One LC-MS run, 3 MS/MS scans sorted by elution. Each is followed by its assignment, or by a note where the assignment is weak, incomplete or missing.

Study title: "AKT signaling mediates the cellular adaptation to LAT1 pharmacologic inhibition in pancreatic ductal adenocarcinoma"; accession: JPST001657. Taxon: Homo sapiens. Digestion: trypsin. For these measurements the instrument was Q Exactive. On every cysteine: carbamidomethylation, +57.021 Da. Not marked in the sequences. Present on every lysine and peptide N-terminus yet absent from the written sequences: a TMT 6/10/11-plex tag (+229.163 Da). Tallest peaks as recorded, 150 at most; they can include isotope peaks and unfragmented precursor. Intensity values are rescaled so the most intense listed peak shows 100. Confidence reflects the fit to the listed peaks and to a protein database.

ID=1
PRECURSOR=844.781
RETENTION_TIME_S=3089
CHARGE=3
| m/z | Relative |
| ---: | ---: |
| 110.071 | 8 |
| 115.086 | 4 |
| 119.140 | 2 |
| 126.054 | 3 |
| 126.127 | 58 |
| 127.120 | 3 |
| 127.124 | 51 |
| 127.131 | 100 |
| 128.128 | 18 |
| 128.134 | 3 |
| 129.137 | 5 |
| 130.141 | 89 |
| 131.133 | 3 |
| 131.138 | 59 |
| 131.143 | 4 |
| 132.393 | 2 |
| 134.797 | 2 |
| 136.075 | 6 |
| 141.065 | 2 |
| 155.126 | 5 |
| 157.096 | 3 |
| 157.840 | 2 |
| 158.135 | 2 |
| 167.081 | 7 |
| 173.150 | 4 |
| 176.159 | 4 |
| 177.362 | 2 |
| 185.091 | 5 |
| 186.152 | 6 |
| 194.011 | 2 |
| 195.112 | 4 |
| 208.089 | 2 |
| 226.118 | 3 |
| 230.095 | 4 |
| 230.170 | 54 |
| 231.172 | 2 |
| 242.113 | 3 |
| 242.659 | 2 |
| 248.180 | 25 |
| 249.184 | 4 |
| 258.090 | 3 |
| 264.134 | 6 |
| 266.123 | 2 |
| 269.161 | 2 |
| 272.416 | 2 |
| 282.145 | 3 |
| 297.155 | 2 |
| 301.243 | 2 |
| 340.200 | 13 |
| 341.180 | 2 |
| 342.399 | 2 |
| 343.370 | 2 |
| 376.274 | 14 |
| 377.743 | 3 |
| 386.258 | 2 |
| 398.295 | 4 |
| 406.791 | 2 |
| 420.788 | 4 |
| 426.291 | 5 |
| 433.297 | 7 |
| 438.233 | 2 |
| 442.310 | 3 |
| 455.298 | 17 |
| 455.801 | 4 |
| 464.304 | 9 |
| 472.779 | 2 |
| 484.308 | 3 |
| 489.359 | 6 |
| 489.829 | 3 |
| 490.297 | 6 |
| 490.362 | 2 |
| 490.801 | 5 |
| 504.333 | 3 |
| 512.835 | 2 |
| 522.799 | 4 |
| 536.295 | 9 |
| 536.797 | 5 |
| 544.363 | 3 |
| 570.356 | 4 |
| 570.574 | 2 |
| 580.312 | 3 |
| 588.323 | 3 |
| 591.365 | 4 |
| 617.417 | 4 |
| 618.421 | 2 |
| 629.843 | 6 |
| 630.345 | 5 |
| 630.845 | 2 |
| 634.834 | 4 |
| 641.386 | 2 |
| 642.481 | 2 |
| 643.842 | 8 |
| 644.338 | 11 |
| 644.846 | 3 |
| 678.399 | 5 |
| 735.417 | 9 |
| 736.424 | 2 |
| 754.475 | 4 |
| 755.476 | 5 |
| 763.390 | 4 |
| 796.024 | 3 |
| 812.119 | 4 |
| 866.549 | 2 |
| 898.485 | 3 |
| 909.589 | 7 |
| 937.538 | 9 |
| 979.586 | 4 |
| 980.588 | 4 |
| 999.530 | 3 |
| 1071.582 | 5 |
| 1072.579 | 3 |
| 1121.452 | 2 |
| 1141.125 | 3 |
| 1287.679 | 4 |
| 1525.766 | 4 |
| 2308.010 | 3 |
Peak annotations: 376.274 (y1 +K), 504.333 (y2 +Q), 591.365 (y3 +S), 678.399 (y4 +S), 735.417 (y5 +G), 898.485 (y6 +Y), 999.530 (y7 +T), 1525.766 (y13), 763.390 (y13²⁺), 426.291 (b2 +PV), 420.788 (b4²⁺ +GK), 909.589 (b5-H3PO4), 455.298 (b5-H3PO4²⁺), 398.295 (a2), 812.119 (precursor-H3PO4³⁺), 264.134 (int(PPS-H2O)), 282.145 (int(PPS)), 136.075 (immonium Y), 230.170 (intact tag), 126.127 (tag reporter), 127.120 (tag reporter), 127.124 (tag reporter), 127.131 (tag reporter), 128.128 (tag reporter), 128.134 (tag reporter), 129.137 (tag reporter), 130.141 (tag reporter), 131.133 (tag reporter), 131.138 (tag reporter), 131.143 (tag reporter), 231.172 (intact tag iso1), 455.801 (b5-H3PO4²⁺ iso1), 736.424 (y5 iso1)
Proposed peptides:
1. PVGKS[Phospho]PPSTGSTYGSSQK [0.95]
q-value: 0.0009; Protein match: Thyroid hormone receptor-associated protein 3 (THRAP3, Q9Y2W1); Cleavage: one end was not made by the enzyme

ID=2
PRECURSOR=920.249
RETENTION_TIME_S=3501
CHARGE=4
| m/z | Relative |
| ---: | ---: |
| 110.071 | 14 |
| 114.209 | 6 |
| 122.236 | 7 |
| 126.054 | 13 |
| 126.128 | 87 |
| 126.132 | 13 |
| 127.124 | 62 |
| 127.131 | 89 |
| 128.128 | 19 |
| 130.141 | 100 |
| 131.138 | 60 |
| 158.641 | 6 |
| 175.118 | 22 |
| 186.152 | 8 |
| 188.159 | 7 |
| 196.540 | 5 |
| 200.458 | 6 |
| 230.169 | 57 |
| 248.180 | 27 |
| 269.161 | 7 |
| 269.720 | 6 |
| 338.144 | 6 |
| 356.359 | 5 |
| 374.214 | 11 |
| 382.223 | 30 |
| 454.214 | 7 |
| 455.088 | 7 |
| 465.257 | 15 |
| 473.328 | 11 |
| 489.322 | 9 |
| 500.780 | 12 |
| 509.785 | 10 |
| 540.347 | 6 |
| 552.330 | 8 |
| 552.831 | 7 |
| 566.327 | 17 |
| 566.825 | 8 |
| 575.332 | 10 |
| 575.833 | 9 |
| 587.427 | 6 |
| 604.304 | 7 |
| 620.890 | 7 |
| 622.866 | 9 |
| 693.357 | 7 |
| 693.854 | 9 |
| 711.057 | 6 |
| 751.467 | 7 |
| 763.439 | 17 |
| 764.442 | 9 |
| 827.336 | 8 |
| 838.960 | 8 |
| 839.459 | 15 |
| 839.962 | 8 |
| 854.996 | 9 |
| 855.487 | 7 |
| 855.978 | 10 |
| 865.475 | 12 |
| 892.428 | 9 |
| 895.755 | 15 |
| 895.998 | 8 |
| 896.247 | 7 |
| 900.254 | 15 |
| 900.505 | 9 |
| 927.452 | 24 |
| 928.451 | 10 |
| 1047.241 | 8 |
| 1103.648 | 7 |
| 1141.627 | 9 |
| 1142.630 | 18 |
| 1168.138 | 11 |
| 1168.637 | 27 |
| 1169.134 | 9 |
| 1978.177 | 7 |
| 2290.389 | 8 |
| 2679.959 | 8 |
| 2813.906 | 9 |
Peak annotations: 175.118 (y1 +R), 374.214 (y3 +AQ), 604.304 (y5 +TE), 927.452 (y8 +PPE), 838.960 (y13²⁺), 1168.138 (y20²⁺), 540.347 (b3 +GPR), 763.439 (b6-H3PO4), 382.223 (b6-H3PO4²⁺), 509.785 (b9-H3PO4²⁺), 566.327 (b10-H3PO4²⁺), 622.866 (b11-H3PO4²⁺), 854.996 (b16-H3PO4²⁺), 465.257 (int(PGPGR)), 230.169 (intact tag), 126.128 (tag reporter), 126.132 (tag reporter), 127.124 (tag reporter), 127.131 (tag reporter), 128.128 (tag reporter), 130.141 (tag reporter), 131.138 (tag reporter), 566.825 (b10-H3PO4²⁺ iso1), 764.442 (b6-H3PO4 iso1), 839.459 (y13²⁺ iso1), 839.962 (y13²⁺ iso2), 928.451 (y8 iso1), 1168.637 (y20²⁺ iso1), 1169.134 (y20²⁺ iso2)
Proposed peptides:
1. GPRPGS[Phospho]PSALLPGPGRPPPPPTKPPETEAQR picked at isotope +1 [0.90]
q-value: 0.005; Protein match: RNA pseudouridylate synthase domain-containing protein 1 (RPUSD1, Q9UJJ7)

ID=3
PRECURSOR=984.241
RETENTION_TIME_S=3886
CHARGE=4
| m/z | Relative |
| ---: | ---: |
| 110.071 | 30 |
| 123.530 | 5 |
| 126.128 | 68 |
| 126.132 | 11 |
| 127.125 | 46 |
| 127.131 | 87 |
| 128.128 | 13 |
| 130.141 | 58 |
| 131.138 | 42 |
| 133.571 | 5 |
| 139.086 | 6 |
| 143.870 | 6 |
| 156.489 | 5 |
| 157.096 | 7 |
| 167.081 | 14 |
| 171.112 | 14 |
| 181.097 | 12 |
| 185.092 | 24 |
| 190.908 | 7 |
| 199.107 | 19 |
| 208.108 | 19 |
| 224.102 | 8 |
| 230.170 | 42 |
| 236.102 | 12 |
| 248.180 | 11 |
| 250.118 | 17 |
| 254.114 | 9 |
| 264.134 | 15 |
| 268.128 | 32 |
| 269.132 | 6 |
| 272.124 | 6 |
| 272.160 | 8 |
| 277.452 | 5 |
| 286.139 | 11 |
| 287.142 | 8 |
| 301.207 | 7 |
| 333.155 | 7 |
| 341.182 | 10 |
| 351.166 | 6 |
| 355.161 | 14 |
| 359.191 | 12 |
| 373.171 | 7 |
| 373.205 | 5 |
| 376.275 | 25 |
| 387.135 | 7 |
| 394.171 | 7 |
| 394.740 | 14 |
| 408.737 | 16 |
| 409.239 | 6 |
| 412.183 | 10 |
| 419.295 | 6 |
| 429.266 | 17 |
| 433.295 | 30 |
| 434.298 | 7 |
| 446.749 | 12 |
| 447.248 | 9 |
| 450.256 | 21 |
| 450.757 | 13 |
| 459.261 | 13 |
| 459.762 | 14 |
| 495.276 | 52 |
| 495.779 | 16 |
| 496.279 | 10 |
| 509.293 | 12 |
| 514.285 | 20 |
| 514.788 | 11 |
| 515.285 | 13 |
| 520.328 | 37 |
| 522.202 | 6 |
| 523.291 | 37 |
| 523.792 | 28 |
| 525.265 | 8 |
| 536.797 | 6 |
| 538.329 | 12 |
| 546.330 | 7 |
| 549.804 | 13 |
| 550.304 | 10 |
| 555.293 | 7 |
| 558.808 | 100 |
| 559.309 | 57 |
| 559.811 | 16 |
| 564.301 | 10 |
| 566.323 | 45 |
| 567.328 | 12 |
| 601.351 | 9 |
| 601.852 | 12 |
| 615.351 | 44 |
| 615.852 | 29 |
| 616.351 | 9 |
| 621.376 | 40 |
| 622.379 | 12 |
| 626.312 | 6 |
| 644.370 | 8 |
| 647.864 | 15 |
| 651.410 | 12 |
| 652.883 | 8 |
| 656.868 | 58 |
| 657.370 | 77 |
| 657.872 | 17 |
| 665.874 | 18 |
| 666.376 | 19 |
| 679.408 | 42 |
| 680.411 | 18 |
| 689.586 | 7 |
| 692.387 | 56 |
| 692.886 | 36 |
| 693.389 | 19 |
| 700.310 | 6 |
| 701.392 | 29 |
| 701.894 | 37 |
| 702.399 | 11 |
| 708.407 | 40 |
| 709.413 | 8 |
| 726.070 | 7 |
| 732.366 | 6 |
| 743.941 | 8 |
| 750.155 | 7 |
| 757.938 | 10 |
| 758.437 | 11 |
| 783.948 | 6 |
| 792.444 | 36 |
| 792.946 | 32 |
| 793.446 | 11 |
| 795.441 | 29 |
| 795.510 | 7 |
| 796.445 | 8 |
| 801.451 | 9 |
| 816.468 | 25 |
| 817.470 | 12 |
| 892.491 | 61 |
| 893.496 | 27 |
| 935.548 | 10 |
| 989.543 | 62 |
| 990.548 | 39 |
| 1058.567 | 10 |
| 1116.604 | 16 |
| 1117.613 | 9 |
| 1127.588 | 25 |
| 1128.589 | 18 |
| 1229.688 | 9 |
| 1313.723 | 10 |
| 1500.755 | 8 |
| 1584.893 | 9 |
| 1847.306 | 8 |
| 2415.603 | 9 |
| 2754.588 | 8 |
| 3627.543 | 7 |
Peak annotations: 376.275 (y1 +K), 433.295 (y2 +G), 520.328 (y3 +S), 621.376 (y4 +T), 708.407 (y5 +S), 795.441 (y6 +S), 892.491 (y7 +P), 446.749 (y7²⁺), 989.543 (y8 +P), 495.276 (y8²⁺), 301.207 (b1 +A), 429.266 (b2 +Q), 566.323 (b3 +H), 679.408 (b4 +L), 816.468 (b5 +H), 408.737 (b5²⁺), 459.261 (b6²⁺ +T), 523.291 (b7²⁺ +Q), 1116.604 (b8 +A), 558.808 (b8²⁺), 1229.688 (b9 +L), 615.351 (b9²⁺), 665.874 (b10²⁺ +T), 701.392 (b11²⁺ +A), 757.938 (b12²⁺ +L), 1058.567 (y9-H2O), 450.256 (b6-H2O²⁺), 514.285 (b7-H2O²⁺), 549.804 (b8-H2O²⁺), 1313.723 (b10-NH3), 656.868 (b10-H2O²⁺), 692.387 (b11-H2O²⁺), 792.444 (b13-H3PO4²⁺), 538.329 (a3), 651.410 (a4), 157.096 (int(PS-CO)), 167.081 (int(PS-H2O)), 171.112 (int(GL)), 181.097 (int(TP-H2O)), 185.092 (int(PS)), 199.107 (int(TP)), 254.114 (int(PSS-H2O)), 268.128 (int(PST-H2O)), 272.124 (int(PSS)), 272.160 (int(GLT)), 286.139 (int(PST)), 359.191 (int(TSGL)), 373.171 (int(PSTS)), 110.071 (immonium H), 230.170 (intact tag), 126.128 (tag reporter), 126.132 (tag reporter), 127.125 (tag reporter), 127.131 (tag reporter), 128.128 (tag reporter), 130.141 (tag reporter), 131.138 (tag reporter), 269.132 (int(PST-H2O) iso1), 409.239 (b5²⁺ iso1), 434.298 (y2 iso1), 447.248 (y7²⁺ iso1), 450.757 (b6-H2O²⁺ iso1), 459.762 (b6²⁺ iso1), 495.779 (y8²⁺ iso1), 496.279 (y8²⁺ iso2), 514.788 (b7-H2O²⁺ iso1), 523.792 (b7²⁺ iso1), 550.304 (b8-H2O²⁺ iso1), 559.309 (b8²⁺ iso1), 559.811 (b8²⁺ iso2), 567.328 (b3 iso1), 615.852 (b9²⁺ iso1), 616.351 (b9²⁺ iso2), 622.379 (y4 iso1), 657.370 (b10-H2O²⁺ iso1), 657.872 (b10-H2O²⁺ iso2), 666.376 (b10²⁺ iso1), 680.411 (b4 iso1), 692.886 (b11-H2O²⁺ iso1), 693.389 (b11-H2O²⁺ iso2), 701.894 (b11²⁺ iso1), 702.399 (b11²⁺ iso2), 709.413 (y5 iso1), 758.437 (b12²⁺ iso1), 792.946 (b13-H3PO4²⁺ iso1), 793.446 (b13-H3PO4²⁺ iso2), 796.445 (y6 iso1), 817.470 (b5 iso1), 893.496 (y7 iso1), 990.548 (y8 iso1), 1117.613 (b8 iso1)
Proposed peptides:
1. AQHLHTQALTALS[Phospho]PSTSGLTPTSSCSPPSSTSGK picked at isotope +1 [0.30]
2. AQHLHTQALTALSPSTSGLTPTSSCS[Phospho]PPSSTSGK picked at isotope +1 [0.20]
3. AQHLHTQALTALSPSTSGLT[Phospho]PTSSCSPPSSTSGK picked at isotope +1 [0.15]
4. AQHLHTQALTALSPS[Phospho]TSGLTPTSSCSPPSSTSGK picked at isotope +1 [0.05]
Too few site-determining ions to place the modification firmly.